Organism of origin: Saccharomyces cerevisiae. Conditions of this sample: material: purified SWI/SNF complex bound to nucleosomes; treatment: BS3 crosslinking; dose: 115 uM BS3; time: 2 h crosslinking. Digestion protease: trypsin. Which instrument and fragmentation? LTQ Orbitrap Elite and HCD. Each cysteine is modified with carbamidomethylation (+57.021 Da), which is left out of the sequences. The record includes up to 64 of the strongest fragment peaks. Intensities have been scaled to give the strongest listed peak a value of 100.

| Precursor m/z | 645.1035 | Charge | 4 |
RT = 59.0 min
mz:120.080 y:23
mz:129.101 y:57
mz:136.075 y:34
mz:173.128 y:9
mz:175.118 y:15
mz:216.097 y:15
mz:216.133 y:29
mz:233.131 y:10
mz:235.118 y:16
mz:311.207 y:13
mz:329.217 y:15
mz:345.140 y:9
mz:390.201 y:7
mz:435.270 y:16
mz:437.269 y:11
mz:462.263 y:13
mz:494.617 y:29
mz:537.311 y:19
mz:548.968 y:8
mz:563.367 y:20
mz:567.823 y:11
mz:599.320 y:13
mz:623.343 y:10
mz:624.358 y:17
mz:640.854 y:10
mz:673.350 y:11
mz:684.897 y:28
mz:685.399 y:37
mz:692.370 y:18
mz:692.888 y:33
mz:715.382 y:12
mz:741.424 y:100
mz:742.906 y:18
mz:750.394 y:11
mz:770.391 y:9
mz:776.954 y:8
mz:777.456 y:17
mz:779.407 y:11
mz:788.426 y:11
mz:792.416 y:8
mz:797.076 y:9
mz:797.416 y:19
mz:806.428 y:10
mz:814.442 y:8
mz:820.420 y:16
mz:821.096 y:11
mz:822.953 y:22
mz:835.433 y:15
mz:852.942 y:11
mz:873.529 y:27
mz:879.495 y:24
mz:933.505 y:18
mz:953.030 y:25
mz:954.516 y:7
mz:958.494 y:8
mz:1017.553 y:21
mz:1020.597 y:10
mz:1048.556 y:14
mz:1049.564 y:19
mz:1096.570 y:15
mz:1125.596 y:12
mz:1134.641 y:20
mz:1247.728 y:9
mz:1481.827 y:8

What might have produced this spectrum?
SKLSQEFLYPHLNFPNVKFLR (very high)

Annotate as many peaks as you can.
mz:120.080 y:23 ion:imm. F
mz:129.101 y:57 ion:?
mz:136.075 y:34 ion:imm. Y
mz:173.128 y:9 ion:?
mz:175.118 y:15 ion:y_1
mz:216.097 y:15 ion:internal SQ
mz:216.133 y:29 ion:b_2
mz:233.131 y:10 ion:?
mz:235.118 y:16 ion:internal PH
mz:311.207 y:13 ion:b_3-H2O
mz:329.217 y:15 ion:b_3
mz:345.140 y:9 ion:internal SQE
mz:390.201 y:7 ion:internal EFL
mz:435.270 y:16 ion:y_3
mz:437.269 y:11 ion:y_7 2+
mz:462.263 y:13 ion:y_11 3+
mz:494.617 y:29 ion:y_12 3+
mz:537.311 y:19 ion:?
mz:548.968 y:8 ion:y_13 3+
mz:563.367 y:20 ion:y_4
mz:567.823 y:11 ion:y_9 2+
mz:599.320 y:13 ion:?
mz:623.343 y:10 ion:y_20 4+
mz:624.358 y:17 ion:y_10 2+
mz:640.854 y:10 ion:prec-NH3 4+
mz:673.350 y:11 ion:b_6
mz:684.897 y:28 ion:?
mz:685.399 y:37 ion:?
mz:692.370 y:18 ion:?
mz:692.888 y:33 ion:y_11 2+
mz:715.382 y:12 ion:?
mz:741.424 y:100 ion:y_12 2+
mz:742.906 y:18 ion:?
mz:750.394 y:11 ion:y_18 3+
mz:770.391 y:9 ion:b_13-H2O 2+
mz:776.954 y:8 ion:?
mz:777.456 y:17 ion:?
mz:779.407 y:11 ion:b_13 2+
mz:788.426 y:11 ion:?
mz:792.416 y:8 ion:?
mz:797.076 y:9 ion:?
mz:797.416 y:19 ion:?
mz:806.428 y:10 ion:?
mz:814.442 y:8 ion:y_13-NH3 2+
mz:820.420 y:16 ion:b_7
mz:821.096 y:11 ion:?
mz:822.953 y:22 ion:y_13 2+
mz:835.433 y:15 ion:?
mz:852.942 y:11 ion:b_14 2+
mz:873.529 y:27 ion:y_7
mz:879.495 y:24 ion:y_14 2+
mz:933.505 y:18 ion:b_8
mz:953.030 y:25 ion:y_15 2+
mz:954.516 y:7 ion:?
mz:958.494 y:8 ion:b_16 2+
mz:1017.553 y:21 ion:y_16 2+
mz:1020.597 y:10 ion:y_8
mz:1048.556 y:14 ion:?
mz:1049.564 y:19 ion:?
mz:1096.570 y:15 ion:b_9
mz:1125.596 y:12 ion:?
mz:1134.641 y:20 ion:y_9
mz:1247.728 y:9 ion:y_10
mz:1481.827 y:8 ion:y_12